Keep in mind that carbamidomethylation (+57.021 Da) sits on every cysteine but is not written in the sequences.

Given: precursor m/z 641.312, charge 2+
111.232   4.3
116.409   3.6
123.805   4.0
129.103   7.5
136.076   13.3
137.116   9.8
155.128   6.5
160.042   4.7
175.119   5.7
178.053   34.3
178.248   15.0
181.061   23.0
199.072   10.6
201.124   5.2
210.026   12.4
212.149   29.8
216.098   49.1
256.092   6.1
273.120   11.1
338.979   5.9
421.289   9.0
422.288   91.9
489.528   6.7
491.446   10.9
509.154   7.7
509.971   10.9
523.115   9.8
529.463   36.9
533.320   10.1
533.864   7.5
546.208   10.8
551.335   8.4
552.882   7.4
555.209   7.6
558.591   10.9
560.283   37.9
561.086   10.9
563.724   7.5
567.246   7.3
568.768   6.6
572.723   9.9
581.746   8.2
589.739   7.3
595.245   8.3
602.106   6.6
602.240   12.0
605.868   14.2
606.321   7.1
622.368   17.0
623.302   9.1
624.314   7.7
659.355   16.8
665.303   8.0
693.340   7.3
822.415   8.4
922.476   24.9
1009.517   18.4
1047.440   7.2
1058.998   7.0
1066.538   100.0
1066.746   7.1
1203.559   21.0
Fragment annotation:
mz,ion
155.13,y1+
212.15,y2+
422.29,y4+
551.34,y5+
622.37,y6+
922.48,y9+
1009.52,y10+
1066.54,y11+
216.10,b2+
273.12,b3+
137.12,y1-H2O+
533.32,y5-H2O+
199.07,b2-NH3+
256.09,b3-NH3+
Potential peptides: {"SQGSGNEAEPLGK[Label:13C(6)15N(2)]": "99%"}
Chemical formula: C45[13C]6H84N14[15N]2O22; Matched intensity: 43%; Backbone bonds with an ion: 8 of 12; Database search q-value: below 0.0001; Observed mass: 1280.609 Da; Order not fixed by the main ion series: S1-Q2, G5-E7, P10-L11

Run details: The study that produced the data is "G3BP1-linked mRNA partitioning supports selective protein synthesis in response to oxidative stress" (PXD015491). The sample was sourced from Homo sapiens. Experimental condition: strain: PC-3; material: cells; extract: streptavidin pull-down of APEX-biotinylated proteins; silac mix: light empty-vector APEX control and heavy APEX-G3BP1. Cleaved with trypsin. Run on Orbitrap Fusion Lumos, fragmented with HCD.